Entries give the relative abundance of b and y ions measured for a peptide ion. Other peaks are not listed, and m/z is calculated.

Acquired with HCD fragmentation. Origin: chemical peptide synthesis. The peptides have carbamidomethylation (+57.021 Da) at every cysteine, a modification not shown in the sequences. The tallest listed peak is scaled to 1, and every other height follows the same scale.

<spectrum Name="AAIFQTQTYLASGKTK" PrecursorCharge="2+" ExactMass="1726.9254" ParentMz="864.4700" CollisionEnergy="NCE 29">
<mz>143.08 147.11 248.16 256.17 376.26 403.23 433.28 520.31 531.29 591.35 599.33 632.34 663.36 704.43 736.89 760.40 793.43 828.95 861.45 867.49 968.54 1024.51 1096.60 1137.59 1197.65 1208.63 1325.71 1472.77 1581.83 1585.86</mz>
<y>0.04 0.06 0.13 0.64 0.05 0.16 0.13 0.32 0.09 0.36 0.05 0.09 0.09 0.27 0.50 0.04 0.21 0.05 0.04 0.29 0.48 0.02 0.42 0.03 1.00 0.02 0.49 0.39 0.03 0.02</y>
<assignment>"b2" "y1" "y2" "b3" "y3" "b4" "y4" "y5" "b5" "y6" "y11 2+" "b6" "y12 2+" "y7" "y13 2+" "b7" "y14 2+" "y15 2+" "b8" "y8" "y9" "b9" "y10" "b10" "y11" "b11" "y12" "y13" "b15" "y14"</assignment>
</spectrum>

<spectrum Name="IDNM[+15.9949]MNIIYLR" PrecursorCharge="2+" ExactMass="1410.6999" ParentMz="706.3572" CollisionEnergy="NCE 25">
<mz>175.12 229.12 288.20 343.16 451.27 490.20 535.28 564.35 592.30 621.24 649.82 677.43 735.28 791.48 848.36 922.52 961.45 1069.55 1124.51 1183.60 1298.62</mz>
<y>0.23 0.14 0.28 0.18 1.00 0.17 0.12 0.78 0.67 0.08 0.14 0.29 0.13 0.70 0.21 0.71 0.09 0.22 0.05 0.18 0.27</y>
<assignment>"y1" "b2" "y2" "b3" "y3" "b4" "y8 2+" "y4" "y9 2+" "b5" "y10 2+" "y5" "b6" "y6" "b7" "y7" "b8" "y8" "b9" "y9" "y10"</assignment>
</spectrum>

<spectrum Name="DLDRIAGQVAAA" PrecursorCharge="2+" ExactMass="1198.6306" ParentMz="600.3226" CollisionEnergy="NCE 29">
<mz>161.09 229.12 232.13 331.20 371.20 435.23 484.76 500.25 520.28 613.33 684.37 741.39 869.45 968.52 971.53 1039.55 1110.59</mz>
<y>0.30 0.05 0.08 0.03 0.03 0.45 0.45 0.04 0.14 0.06 0.18 0.06 1.00 0.43 0.01 0.41 0.01</y>
<assignment>"y2" "b2" "y3" "y4" "b7 2+" "b8 2+" "b9 2+" "b4" "b10 2+" "b5" "b6" "b7" "b8" "b9" "y10" "b10" "b11"</assignment>
</spectrum>

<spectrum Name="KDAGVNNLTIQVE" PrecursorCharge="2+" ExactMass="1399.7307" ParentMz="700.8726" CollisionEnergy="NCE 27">
<mz>148.06 244.13 247.13 315.17 372.19 375.19 406.72 457.24 471.26 488.27 577.81 627.35 699.34 812.43 913.47 1026.56 1154.62 1253.68 1272.64</mz>
<y>0.77 0.06 0.93 0.07 0.07 0.34 0.06 0.30 0.25 0.04 0.49 0.46 0.10 0.38 0.76 1.00 0.75 0.07 0.06</y>
<assignment>"y1" "b2" "y2" "b3" "b4" "y3" "b8 2+" "b9 2+" "b5" "y4" "b11 2+" "b12 2+" "b7" "b8" "b9" "b10" "b11" "b12" "y12"</assignment>
</spectrum>

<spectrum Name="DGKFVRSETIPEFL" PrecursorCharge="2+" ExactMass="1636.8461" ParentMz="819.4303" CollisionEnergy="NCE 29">
<mz>132.10 279.17 301.15 408.21 448.22 460.24 505.27 510.76 567.30 615.83 680.35 703.39 753.88 919.46 1020.51 1091.57 1133.59 1337.71 1359.69</mz>
<y>0.06 0.41 0.02 0.02 0.02 0.03 0.82 0.04 0.09 0.06 0.13 0.04 0.06 0.05 0.10 0.03 1.00 0.06 0.17</y>
<assignment>"y1" "y2" "b3" "y3" "b4" "b8 2+" "y4" "b9 2+" "b10 2+" "b11 2+" "b12 2+" "b6" "b13 2+" "b8" "b9" "y9" "b10" "y11" "b12"</assignment>
</spectrum>

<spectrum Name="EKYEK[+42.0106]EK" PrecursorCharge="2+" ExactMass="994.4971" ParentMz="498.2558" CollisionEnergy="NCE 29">
<mz>147.11 258.14 276.16 421.21 433.73 446.26 575.30 720.36 738.37 849.40 866.46</mz>
<y>0.18 0.09 0.07 0.05 0.23 0.29 0.32 0.03 1.00 0.04 0.02</y>
<assignment>"y1" "b2" "y2" "b3" "y6 2+" "y3" "y4" "b5" "y5" "b6" "y6"</assignment>
</spectrum>